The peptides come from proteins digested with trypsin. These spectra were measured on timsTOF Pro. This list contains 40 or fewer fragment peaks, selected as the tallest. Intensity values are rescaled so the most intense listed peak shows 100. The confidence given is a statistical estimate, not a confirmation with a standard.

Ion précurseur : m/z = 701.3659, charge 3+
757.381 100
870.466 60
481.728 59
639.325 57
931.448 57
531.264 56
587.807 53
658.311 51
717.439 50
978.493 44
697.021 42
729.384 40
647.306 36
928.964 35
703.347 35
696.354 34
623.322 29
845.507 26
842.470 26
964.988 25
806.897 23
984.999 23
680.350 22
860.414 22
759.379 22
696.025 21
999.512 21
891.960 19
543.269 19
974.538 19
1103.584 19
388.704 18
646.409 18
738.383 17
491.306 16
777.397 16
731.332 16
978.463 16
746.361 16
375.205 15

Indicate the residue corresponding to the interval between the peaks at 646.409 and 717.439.
The peaks are 71.030 apart, matching alanine (A) with residue mass 71.037.

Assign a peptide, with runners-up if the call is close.
WREWVLEEQEARPFVK [99%]

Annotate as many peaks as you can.
ion	m/z
y5	646.409
b4	658.311
y6	717.439
a5	729.384
b5	757.381
b12(2+)	806.897
a6	842.470
b6	870.466
b14(2+)	928.964
y8	974.538
b15(2+)	978.493
b7	999.512
y9	1103.584

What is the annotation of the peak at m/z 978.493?
Ion: b15(2+). m/z: 978.493. Corresponds to the first 15 residues (WREWVLEEQEARPFV), charge 2+.